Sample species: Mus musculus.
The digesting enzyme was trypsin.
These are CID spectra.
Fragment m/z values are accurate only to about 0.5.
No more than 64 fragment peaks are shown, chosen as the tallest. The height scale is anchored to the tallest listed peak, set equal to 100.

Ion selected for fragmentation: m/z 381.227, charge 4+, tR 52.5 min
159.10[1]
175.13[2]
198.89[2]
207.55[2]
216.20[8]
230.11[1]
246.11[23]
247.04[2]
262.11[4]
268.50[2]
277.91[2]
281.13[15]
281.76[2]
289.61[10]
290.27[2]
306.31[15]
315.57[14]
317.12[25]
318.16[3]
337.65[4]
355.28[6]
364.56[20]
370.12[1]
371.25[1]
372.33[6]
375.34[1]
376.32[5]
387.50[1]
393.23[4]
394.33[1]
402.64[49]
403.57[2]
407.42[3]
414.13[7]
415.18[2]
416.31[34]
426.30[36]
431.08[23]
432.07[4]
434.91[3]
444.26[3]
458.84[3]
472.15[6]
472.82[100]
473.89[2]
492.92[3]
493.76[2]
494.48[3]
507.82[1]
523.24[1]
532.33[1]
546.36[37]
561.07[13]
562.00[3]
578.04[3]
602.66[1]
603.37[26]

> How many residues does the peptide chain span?
Its length is 11 residues.

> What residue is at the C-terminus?
R, that is, arginine.

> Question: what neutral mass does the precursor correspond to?
Multiplying (m/z − 1.00728) by 4 gives a neutral mass of 1520.879 Da.

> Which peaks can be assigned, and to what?
246.11: y2; 317.12: y3; 431.08: y4; 216.20: y4 2+; 289.61: y5 2+; 402.64: y7 2+; 416.31: b5 2+; 472.82: b6 2+; 315.57: b6 3+; 546.36: b7 2+; 364.56: b7 3+; 603.37: b8 2+; 426.30: b9 3+; 414.13: y4-NH3; 415.18: y4-NH3 M+1; 432.07: y4 M+1

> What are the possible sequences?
{"(+229.16)-HLHTLIFNAAR": "99%"}

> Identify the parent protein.
5'-nucleotidase domain-containing protein 3 (Nt5dc3, Q3UHB1), residues 111 to 121 (not unique: other genes encoding it, 1).

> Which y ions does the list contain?
y2, y3, y4, y5 and y7.

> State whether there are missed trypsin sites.
No missed sites.